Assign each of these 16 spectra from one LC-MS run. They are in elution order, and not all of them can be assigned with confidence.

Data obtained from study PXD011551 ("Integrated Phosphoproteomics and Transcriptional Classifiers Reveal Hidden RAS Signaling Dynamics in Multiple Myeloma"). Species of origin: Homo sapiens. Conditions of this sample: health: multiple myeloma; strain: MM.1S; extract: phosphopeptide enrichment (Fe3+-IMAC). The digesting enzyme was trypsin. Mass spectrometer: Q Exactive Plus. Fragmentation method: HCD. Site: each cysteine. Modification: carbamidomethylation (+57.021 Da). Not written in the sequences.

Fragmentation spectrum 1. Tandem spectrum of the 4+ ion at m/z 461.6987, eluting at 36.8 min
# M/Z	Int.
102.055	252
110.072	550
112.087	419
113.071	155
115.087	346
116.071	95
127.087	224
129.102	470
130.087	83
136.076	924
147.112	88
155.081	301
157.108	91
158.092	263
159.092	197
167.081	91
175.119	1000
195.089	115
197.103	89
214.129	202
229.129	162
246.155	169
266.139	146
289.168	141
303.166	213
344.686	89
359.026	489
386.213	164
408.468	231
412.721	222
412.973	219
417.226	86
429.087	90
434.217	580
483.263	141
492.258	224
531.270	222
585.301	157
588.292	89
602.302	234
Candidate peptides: {"RGS[Phospho]KGHM[Oxidation]NYEGPGMAR": 0.90}
Interpreted peaks: 102.06 Imm-E | 110.07 Imm-H | 112.09 Imm-R-NH3 | 127.09 int(GP-CO) | 136.08 Imm-Y | 155.08 int(GP) | 157.11 y1-H2O | 158.09 y1-NH3 | 175.12 y1 | 195.09 int(GH) | 197.10 b2-NH3 | 214.13 b2 | 229.13 y2-NH3 | 246.16 y2 | 266.14 y5(2+) | 303.17 b6-H3PO4(2+) | 434.22 y4 | 531.27 y5 | 588.29 y6

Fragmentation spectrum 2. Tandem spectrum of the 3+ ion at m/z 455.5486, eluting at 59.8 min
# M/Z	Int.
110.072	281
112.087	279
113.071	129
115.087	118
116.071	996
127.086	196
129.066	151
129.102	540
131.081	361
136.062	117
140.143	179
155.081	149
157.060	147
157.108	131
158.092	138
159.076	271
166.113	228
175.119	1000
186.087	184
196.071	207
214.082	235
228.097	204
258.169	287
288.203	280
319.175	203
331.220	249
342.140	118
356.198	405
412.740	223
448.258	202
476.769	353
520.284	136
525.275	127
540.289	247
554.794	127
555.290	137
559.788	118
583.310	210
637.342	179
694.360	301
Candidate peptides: {"TGS[Phospho]SGALGPPERR": 0.95}
Interpreted peaks: 112.09 Imm-R-NH3 | 127.09 int(GP-CO) | 129.07 int(GA) | 131.08 a2 | 155.08 int(GP) | 157.11 y1-H2O | 158.09 y1-NH3 | 159.08 b2 | 166.11 y2(2+) | 175.12 y1 | 228.10 b3-H3PO4 | 319.18 y5-NH3(2+) | 331.22 y2 | 356.20 y6(2+) | 412.74 y7(2+) | 448.26 y8(2+) | 476.77 y9(2+) | 520.28 y10(2+) | 540.29 y4-NH3 | 554.79 y11-H3PO4(2+) | 583.31 y12-H3PO4(2+) | 637.34 y5-NH3 | 694.36 y6-NH3

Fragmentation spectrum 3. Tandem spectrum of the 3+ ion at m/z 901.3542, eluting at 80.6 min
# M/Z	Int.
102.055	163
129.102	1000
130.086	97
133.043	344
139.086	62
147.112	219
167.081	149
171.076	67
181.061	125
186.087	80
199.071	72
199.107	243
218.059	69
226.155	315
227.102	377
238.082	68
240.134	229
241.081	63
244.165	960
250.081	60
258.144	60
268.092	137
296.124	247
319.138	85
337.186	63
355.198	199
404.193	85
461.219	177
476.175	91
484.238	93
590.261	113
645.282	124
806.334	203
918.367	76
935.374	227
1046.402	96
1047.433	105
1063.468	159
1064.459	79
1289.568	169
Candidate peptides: {"ESS[Phospho]PEKEAEEGCPEKESEEGCPK": 0.65, "ES[Phospho]SPEKEAEEGCPEKESEEGCPK": 0.25}
Positional isomers that this scan does not fully resolve.
Interpreted peaks (best match): 102.06 a1 | 129.10 y1-H2O | 130.09 y1-NH3 | 133.04 Imm-C(cam) | 147.11 y1 | 199.07 b2-H2O | 226.16 y2-H2O | 244.17 y2 | 337.19 int(PEK-H2O) | 355.20 int(PEK) | 404.19 y3 | 461.22 y4 | 484.24 int(PEKE) | 590.26 y5 | 645.28 y11(2+) | 806.33 y7 | 918.37 y16(2+) | 935.37 y8 | 1063.47 y9 | 1289.57 y11

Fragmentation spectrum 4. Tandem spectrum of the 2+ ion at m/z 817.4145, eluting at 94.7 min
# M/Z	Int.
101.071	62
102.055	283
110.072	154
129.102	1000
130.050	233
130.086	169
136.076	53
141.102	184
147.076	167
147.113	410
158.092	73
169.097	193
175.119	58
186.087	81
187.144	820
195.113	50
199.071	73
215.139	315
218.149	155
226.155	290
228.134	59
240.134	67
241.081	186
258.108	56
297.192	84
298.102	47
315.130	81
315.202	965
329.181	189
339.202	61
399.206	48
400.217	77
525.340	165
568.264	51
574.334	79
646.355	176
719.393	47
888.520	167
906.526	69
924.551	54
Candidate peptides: {"TLNAET[Phospho]PKSSPLPAK": 0.85, "TLNAETPKSS[Phospho]PLPAK": 0.10}
Positional isomers that this scan does not fully resolve.
Interpreted peaks (best match): 102.06 Imm-E | 129.10 y1-H2O | 130.09 y1-NH3 | 141.10 int(PA-CO) | 147.11 y1 | 158.09 int(NA-CO) | 169.10 int(PA) | 186.09 int(NA) | 187.14 a2 | 215.14 b2 | 218.15 y2 | 226.16 int(PK) | 228.13 int(LN) | 297.19 y3-H2O | 315.13 int(NAE) | 315.20 y3 | 329.18 b3 | 400.22 b4 | 525.34 y5 | 924.55 y9

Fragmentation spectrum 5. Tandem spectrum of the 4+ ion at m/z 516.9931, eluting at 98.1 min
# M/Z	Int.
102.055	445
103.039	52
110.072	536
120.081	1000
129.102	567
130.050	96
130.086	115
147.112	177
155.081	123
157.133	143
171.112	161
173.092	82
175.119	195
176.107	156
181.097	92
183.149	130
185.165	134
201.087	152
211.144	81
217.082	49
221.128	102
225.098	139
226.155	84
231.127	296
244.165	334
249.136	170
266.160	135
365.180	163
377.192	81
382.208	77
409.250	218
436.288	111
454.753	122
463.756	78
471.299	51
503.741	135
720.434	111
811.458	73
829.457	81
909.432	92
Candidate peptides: {"KHSEEAEFTPPLKCS[Phospho]PK": 0.85}
Interpreted peaks: 102.06 Imm-E | 110.07 Imm-H | 120.08 Imm-F | 129.10 y1-H2O | 130.09 y1-NH3 | 147.11 y1 | 173.09 int(EA-CO) | 183.15 int(PL-CO) | 201.09 int(EA) | 211.14 int(PL) | 217.08 int(SE) | 225.10 int(HS) | 226.16 y2-H2O | 244.17 y2 | 249.14 b2-NH3 | 266.16 b2 | 436.29 int(PPLK) | 454.75 y8-H3PO4(2+) | 503.74 y8(2+) | 909.43 y7

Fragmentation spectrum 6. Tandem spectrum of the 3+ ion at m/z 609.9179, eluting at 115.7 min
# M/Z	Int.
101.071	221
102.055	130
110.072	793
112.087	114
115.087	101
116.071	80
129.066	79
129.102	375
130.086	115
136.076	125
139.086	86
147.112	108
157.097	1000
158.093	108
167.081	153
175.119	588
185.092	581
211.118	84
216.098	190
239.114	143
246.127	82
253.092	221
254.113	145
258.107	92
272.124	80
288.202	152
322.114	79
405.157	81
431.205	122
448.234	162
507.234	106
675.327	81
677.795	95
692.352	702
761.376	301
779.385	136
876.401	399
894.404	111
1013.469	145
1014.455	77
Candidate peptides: {"SPSSQETHDS[Phospho]PFCLR": 0.98}
Interpreted peaks: 101.07 Imm-Q | 102.06 Imm-E | 110.07 Imm-H | 112.09 Imm-R-NH3 | 157.10 a2 | 158.09 y1-NH3 | 167.08 b2-H2O | 175.12 y1 | 185.09 b2 | 211.12 int(TH-CO) | 216.10 int(SQ) | 239.11 int(TH) | 253.09 int(HD) | 254.11 b3-H2O | 258.11 int(QE) | 272.12 b3 | 288.20 y2 | 405.16 int(PFC) | 431.21 y3-NH3 | 448.23 y3 | 507.23 y8-H3PO4(2+) | 675.33 y5-NH3 | 692.35 y5 | 761.38 y6-H3PO4 | 876.40 y7-H3PO4 | 1013.47 y8-H3PO4

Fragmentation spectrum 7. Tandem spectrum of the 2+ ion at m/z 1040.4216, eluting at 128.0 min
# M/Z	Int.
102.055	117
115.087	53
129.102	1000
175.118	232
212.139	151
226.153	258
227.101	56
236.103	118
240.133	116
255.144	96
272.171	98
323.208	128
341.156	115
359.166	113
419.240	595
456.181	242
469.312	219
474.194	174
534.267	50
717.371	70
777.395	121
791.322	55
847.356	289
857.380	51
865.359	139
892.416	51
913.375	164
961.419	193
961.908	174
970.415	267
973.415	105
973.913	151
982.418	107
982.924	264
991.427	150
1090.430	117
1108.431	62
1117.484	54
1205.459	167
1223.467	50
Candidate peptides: {"S[Phospho]RDDLYDQDDSRDFPR": 0.70, "SRDDLYDQDDS[Phospho]RDFPR": 0.30}
Positional isomers that this scan does not fully resolve.
Interpreted peaks (best match): 175.12 y1 | 255.14 y2-NH3 | 272.17 y2 | 341.16 b3-H3PO4 | 359.17 int(DSR) | 419.24 y3 | 456.18 b4-H3PO4 | 474.19 int(DDSR) | 534.27 y4 | 777.40 y6 | 847.36 b7-H3PO4 | 892.42 y7 | 991.43 p-H3PO4(2+) | 1090.43 b9-H3PO4 | 1117.48 y9-H2O | 1205.46 b10-H3PO4

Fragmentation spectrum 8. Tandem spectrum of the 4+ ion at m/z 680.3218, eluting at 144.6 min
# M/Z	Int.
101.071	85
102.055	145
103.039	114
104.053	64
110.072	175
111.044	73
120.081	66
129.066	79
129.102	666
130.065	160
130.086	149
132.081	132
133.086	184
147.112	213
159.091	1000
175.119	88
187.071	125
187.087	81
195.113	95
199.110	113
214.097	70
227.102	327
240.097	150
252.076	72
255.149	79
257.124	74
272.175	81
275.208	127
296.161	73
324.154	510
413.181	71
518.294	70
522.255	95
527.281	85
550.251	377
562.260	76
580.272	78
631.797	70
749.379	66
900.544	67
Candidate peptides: {"QQPPEPEWIGDGESTS[Phospho]PSDKVVKK": 0.35, "QQPPEPEWIGDGES[Phospho]TSPSDKVVKK": 0.15, "QQPPEPEWIGDGEST[Phospho]SPSDKVVKK": 0.05}
Positional isomers that this scan does not fully resolve.
Interpreted peaks (best match): 101.07 a1 | 102.06 Imm-E | 129.10 y1-H2O | 130.09 y1-NH3 | 147.11 y1 | 159.09 Imm-W | 240.10 b2-NH3 | 257.12 b2 | 275.21 y2 | 324.15 int(PPE) | 413.18 int(PEW) | 527.28 int(PSDKV) | 550.25 int(PPEPE) | 562.26 b5-H2O | 580.27 b5 | 900.54 y8

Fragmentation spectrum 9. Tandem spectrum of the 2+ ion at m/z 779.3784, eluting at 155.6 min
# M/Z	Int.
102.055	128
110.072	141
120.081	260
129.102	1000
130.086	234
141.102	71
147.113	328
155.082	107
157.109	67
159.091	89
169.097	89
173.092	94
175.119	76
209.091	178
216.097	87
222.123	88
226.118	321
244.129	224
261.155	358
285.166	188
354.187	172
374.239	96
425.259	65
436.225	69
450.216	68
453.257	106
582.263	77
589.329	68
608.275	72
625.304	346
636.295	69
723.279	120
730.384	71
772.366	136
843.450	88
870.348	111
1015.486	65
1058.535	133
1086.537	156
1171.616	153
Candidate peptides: {"RQS[Phospho]VGDFVSGALNK": 0.99}
Interpreted peaks: 120.08 Imm-F | 129.10 y1-H2O | 130.09 y1-NH3 | 147.11 y1 | 216.10 int(SGA) | 244.13 y2-NH3 | 261.16 y2 | 285.17 b2 | 354.19 b3-H3PO4 | 374.24 y3 | 436.23 b8-H3PO4(2+) | 453.26 b4-H3PO4 | 589.33 y6 | 625.30 b6-H3PO4 | 723.28 b6 | 730.38 p-H3PO4(2+) | 772.37 b7-H3PO4 | 870.35 b7 | 1015.49 b10-H3PO4 | 1086.54 b11-H3PO4

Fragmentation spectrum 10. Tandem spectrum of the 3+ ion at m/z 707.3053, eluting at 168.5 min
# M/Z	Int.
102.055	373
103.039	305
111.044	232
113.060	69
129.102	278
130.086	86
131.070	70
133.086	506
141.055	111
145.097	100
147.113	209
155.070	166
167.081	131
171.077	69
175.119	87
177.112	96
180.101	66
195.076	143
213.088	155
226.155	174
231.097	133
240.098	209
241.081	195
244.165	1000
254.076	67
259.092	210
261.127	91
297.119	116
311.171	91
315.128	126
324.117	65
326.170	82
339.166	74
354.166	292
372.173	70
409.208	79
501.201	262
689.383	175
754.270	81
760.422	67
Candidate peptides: {"EELM[Oxidation]SSDLEET[Phospho]AGSTSIPK": 0.50, "EELM[Oxidation]SS[Phospho]DLEETAGSTSIPK": 0.25, "EELM[Oxidation]S[Phospho]SDLEETAGSTSIPK": 0.15}
Positional isomers that this scan does not fully resolve.
Interpreted peaks (best match): 102.06 a1 | 129.10 y1-H2O | 130.09 y1-NH3 | 147.11 y1 | 226.16 y2-H2O | 231.10 a2 | 241.08 b2-H2O | 244.17 y2 | 259.09 b2 | 261.13 int(LM[Oxidation]) | 354.17 b3-H2O | 372.17 b3 | 501.20 b4-H2O | 689.38 y7 | 760.42 y8

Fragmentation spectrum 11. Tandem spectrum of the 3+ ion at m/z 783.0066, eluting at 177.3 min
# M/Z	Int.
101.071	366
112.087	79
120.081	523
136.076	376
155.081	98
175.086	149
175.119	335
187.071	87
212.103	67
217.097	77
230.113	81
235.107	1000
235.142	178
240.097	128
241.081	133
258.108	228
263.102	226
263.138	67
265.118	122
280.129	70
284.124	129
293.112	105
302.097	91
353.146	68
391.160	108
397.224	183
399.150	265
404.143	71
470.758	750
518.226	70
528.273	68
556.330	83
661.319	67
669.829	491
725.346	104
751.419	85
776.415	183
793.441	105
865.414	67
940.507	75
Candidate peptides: {"DFQEYVEPGEDFPAS[Phospho]PQRR": 0.98}
Interpreted peaks: 101.07 Imm-Q | 112.09 Imm-R-NH3 | 120.08 Imm-F | 136.08 Imm-Y | 155.08 int(PG) | 175.12 y1 | 187.07 int(GE) | 230.11 int(QE-CO) | 235.11 a2 | 235.14 int(YV-CO) | 240.10 int(QE-H2O) | 258.11 int(QE) | 263.10 b2 | 263.14 int(YV) | 265.12 int(EY-CO) | 284.12 int(EPG) | 293.11 int(EY) | 302.10 int(GED) | 391.16 b3 | 397.22 y7-H3PO4(2+) | 399.15 int(PGED) | 470.76 y8-H3PO4(2+) | 528.27 y9-H3PO4(2+) | 556.33 y4 | 669.83 y12-H3PO4(2+) | 793.44 y7-H3PO4 | 865.41 y15-H3PO4(2+) | 940.51 y8-H3PO4

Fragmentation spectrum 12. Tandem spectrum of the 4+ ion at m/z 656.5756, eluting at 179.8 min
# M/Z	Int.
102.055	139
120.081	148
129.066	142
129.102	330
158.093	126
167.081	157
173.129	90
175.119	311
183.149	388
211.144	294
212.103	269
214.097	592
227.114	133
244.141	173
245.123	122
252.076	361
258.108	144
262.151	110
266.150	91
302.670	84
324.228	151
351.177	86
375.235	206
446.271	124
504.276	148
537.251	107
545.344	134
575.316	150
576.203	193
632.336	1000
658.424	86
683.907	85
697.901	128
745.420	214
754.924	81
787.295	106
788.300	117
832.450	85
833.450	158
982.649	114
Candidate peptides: {"SRHS[Phospho]SIS[Phospho]PVRLPLNSSLGAELSR": 0.25, "SRHSS[Phospho]IS[Phospho]PVRLPLNSSLGAELSR": 0.25, "SRHSSIS[Phospho]PVRLPLNS[Phospho]SLGAELSR": 0.15, "S[Phospho]RHSSIS[Phospho]PVRLPLNSSLGAELSR": 0.05}
Positional isomers that this scan does not fully resolve.
Interpreted peaks (best match): 102.06 Imm-E | 158.09 y1-NH3 | 175.12 y1 | 227.11 b2-NH3 | 244.14 b2 | 245.12 y2-NH3 | 258.11 int(GAE) | 262.15 y2 | 324.23 int(LPL) | 375.24 y3 | 504.28 y4 | 537.25 b5-H3PO4 | 575.32 y5 | 632.34 y6 | 745.42 y7 | 832.45 y8

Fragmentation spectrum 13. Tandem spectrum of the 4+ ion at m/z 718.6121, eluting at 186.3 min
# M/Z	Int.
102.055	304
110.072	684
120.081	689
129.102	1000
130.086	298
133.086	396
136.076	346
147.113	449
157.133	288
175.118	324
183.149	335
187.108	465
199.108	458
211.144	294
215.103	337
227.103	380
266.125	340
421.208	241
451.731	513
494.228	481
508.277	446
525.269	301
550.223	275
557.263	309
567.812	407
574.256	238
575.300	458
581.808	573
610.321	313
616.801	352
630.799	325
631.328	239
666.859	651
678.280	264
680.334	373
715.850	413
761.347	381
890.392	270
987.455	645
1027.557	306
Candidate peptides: {"LPLTRS[Phospho]HNNFVAILDLPEGEHQYK": 0.60, "LPLT[Phospho]RSHNNFVAILDLPEGEHQYK": 0.30}
Positional isomers that this scan does not fully resolve.
Interpreted peaks (best match): 102.06 Imm-E | 110.07 Imm-H | 120.08 Imm-F | 129.10 y1-H2O | 130.09 y1-NH3 | 136.08 Imm-Y | 147.11 y1 | 183.15 a2 | 199.11 int(PE-CO) | 211.14 b2 | 227.10 int(PE) | 266.13 int(HQ) | 421.21 y3-NH3 | 494.23 y8(2+) | 508.28 b9-H3PO4(2+) | 550.22 int(PEGEH) | 557.26 b9(2+) | 575.30 y4 | 581.81 b10-H3PO4(2+) | 630.80 b10(2+) | 666.86 b12-H3PO4(2+) | 678.28 int(PEGEHQ) | 680.33 b11(2+) | 715.85 b12(2+) | 761.35 y6 | 890.39 y7 | 987.46 y8

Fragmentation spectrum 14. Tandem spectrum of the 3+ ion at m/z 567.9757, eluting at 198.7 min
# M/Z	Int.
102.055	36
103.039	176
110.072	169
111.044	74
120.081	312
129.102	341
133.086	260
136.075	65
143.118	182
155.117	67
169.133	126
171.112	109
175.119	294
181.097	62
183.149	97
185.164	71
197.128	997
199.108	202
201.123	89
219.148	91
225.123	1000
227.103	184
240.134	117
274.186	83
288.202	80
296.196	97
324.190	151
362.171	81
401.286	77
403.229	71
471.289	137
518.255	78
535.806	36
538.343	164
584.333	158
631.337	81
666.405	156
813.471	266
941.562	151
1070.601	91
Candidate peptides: {"[Acetyl]-S[Phospho]LVIPEKFQHILR": 0.99}
Interpreted peaks: 102.06 Imm-E | 110.07 Imm-H | 120.08 Imm-F | 175.12 y1 | 199.11 int(PE-CO) | 225.12 b2-H3PO4 | 227.10 int(PE) | 288.20 y2 | 324.19 b3-H3PO4 | 401.29 y3 | 471.29 y7(2+) | 535.81 y8(2+) | 538.34 y4 | 584.33 y9(2+) | 666.41 y5 | 813.47 y6 | 941.56 y7 | 1070.60 y8

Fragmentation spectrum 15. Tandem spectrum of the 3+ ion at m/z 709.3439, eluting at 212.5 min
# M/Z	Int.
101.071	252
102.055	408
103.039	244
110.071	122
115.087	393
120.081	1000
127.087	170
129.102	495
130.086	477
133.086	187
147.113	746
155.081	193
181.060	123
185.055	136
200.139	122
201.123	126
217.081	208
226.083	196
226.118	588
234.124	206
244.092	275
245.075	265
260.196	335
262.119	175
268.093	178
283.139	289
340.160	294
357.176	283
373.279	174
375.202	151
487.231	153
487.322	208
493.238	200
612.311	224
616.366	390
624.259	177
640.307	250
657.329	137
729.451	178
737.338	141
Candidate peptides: {"LGPQNFIDETS[Phospho]DIENLLK": 0.50, "LGPQNFIDET[Phospho]SDIENLLK": 0.40}
Positional isomers that this scan does not fully resolve.
Interpreted peaks (best match): 101.07 Imm-Q | 102.06 Imm-E | 120.08 Imm-F | 129.10 y1-H2O | 130.09 y1-NH3 | 147.11 y1 | 260.20 y2 | 283.14 int(GPQ) | 340.16 int(PQN) | 357.18 int(IEN) | 373.28 y3 | 375.20 int(NFI) | 487.23 int(PQNF) | 487.32 y4 | 493.24 b5-NH3 | 616.37 y5 | 640.31 b6-NH3 | 657.33 b6 | 729.45 y6

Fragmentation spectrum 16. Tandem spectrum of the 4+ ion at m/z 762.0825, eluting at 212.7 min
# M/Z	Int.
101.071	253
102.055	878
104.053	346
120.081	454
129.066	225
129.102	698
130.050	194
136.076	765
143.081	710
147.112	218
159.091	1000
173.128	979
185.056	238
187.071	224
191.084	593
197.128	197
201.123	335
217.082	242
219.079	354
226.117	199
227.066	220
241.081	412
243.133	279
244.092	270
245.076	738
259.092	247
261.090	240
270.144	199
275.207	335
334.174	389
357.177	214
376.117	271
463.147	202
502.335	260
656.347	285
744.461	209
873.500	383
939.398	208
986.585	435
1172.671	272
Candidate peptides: {"SIS[Phospho]QDSLDELS[Phospho]MEDYWIELENIKK": 0.40, "SISQDS[Phospho]LDELS[Phospho]MEDYWIELENIKK": 0.30, "SIS[Phospho]QDS[Phospho]LDELSMEDYWIELENIKK": 0.10}
Positional isomers that this scan does not fully resolve.
Interpreted peaks (best match): 101.07 Imm-Q | 102.06 Imm-E | 104.05 Imm-M | 129.10 y1-H2O | 136.08 Imm-Y | 147.11 y1 | 159.09 Imm-W | 173.13 a2 | 201.12 b2 | 270.14 b3-H3PO4 | 275.21 y2 | 357.18 int(LEN) | 376.12 int(MED) | 502.34 y4 | 744.46 y6 | 873.50 y7 | 986.59 y8 | 1172.67 y9